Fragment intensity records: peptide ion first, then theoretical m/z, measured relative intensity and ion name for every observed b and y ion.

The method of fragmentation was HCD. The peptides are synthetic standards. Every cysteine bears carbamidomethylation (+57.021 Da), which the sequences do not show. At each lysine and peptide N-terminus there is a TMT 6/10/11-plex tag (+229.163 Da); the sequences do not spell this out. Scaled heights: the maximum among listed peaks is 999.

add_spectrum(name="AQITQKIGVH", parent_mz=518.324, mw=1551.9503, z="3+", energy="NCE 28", moz=[156.077, 255.145, 301.207, 312.167, 391.758, 425.251, 429.266, 506.311, 542.350, 564.861, 621.403, 643.398, 649.913, 699.448, 771.456, 782.509, 910.567], abundance=[410, 40, 10, 60, 20, 50, 40, 20, 50, 250, 200, 20, 519, 999, 10, 20, 10], ann=["y1", "y2", "b1", "y3", "y5^2", "y4", "b2", "y7^2", "b3", "b6^2", "b7^2", "b4", "b8^2", "b9^2", "b5", "y5", "y6"])

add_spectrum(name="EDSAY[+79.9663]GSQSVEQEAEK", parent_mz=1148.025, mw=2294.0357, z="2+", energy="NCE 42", moz=[359.213, 376.276, 474.240, 505.318, 561.272, 576.355, 632.309, 705.398, 833.457, 875.339, 932.360, 962.499, 1019.392, 1147.451, 1462.594], abundance=[350, 529, 999, 230, 350, 350, 360, 140, 100, 100, 50, 100, 20, 50, 30], ann=["b1", "y1", "b2", "y2", "b3", "y3", "b4", "y4", "y5", "b5", "b6", "y6", "b7", "b8", "b11"])

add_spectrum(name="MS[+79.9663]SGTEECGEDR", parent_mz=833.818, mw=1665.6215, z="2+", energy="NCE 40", moz=[175.119, 290.146, 361.211, 476.210, 636.241, 765.283, 995.373, 1052.395, 1139.427], abundance=[999, 370, 440, 140, 200, 140, 60, 160, 180], ann=["y1", "y2", "b1", "y4", "y5", "y6", "y8", "y9", "y10"])

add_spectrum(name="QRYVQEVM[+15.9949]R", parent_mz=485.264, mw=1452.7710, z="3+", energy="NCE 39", moz=[175.119, 257.669, 322.154, 339.200, 358.229, 388.734, 421.223, 452.764, 517.285, 550.265, 566.819, 640.337, 678.324, 776.462, 777.392, 904.520, 1033.563], abundance=[420, 280, 20, 70, 150, 100, 50, 270, 999, 40, 380, 40, 60, 20, 10, 10, 40], ann=["y1", "b2^2", "y2", "b3^2", "b1", "b4^2", "y3", "b5^2", "b6^2", "y4", "b7^2", "b8^2", "y5", "b4", "y6", "b5", "b6"])

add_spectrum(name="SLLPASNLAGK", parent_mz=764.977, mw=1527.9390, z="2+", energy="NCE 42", moz=[317.202, 376.276, 430.286, 433.297, 504.334, 543.370, 617.418, 640.423, 711.460, 731.461, 798.492, 818.493, 889.530, 912.535, 986.583, 1025.619, 1099.667], abundance=[849, 150, 999, 320, 250, 440, 70, 20, 30, 40, 20, 60, 30, 40, 190, 20, 20], ann=["b1", "y1", "b2", "y2", "y3", "b3", "y4", "b4", "b5", "y5", "b6", "y6", "y7", "b7", "y8", "b8", "y9"])